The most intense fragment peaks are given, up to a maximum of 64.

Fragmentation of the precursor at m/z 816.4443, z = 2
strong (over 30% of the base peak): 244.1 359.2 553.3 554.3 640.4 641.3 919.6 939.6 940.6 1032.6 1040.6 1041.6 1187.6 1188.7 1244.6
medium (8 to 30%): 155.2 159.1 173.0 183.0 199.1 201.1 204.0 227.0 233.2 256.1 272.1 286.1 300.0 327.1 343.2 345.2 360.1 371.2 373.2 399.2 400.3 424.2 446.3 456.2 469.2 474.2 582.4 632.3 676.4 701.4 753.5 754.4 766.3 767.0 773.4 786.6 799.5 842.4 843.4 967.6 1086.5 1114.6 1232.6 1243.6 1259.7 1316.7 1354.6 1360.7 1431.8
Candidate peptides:
1) (+57.02)-VDQSILTGESVSVIK (prob. 35%)
2) VD(+57.02)QSILTGESVSVIK (prob. 5%)
3) other (prob. 60%)
Observed mass: 1630.874 Da
Annotation (best match): 244.1: a2, 272.1: b2, 359.2: y3, 400.3: b3, 446.3: y4, 469.2: b4-H2O, 582.4: b5-H2O, 632.3: y6, 919.6: y9, 1032.6: y10, 1232.6: y12, 1354.6: b13-H2O, 1360.7: y13

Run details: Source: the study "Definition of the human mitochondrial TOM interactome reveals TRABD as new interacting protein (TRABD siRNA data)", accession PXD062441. The origin of the sample is Homo sapiens. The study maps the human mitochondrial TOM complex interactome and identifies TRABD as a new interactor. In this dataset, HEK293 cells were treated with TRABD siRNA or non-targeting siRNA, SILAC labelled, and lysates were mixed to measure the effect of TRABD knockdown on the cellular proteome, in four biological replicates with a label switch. The sample: strain: HEK293 Flp-In T-REx; material: whole cell lysate; medium: SILAC DMEM high glucose with 10% dialyzed FBS; time: 72 h after siRNA transfection; silac mix: TRABD siRNA versus non-targeting siRNA. The digestion used trypsin. Spectra from Orbitrap Ascend, fragmentation method HCD. Fragment tolerance: 0.5 m/z.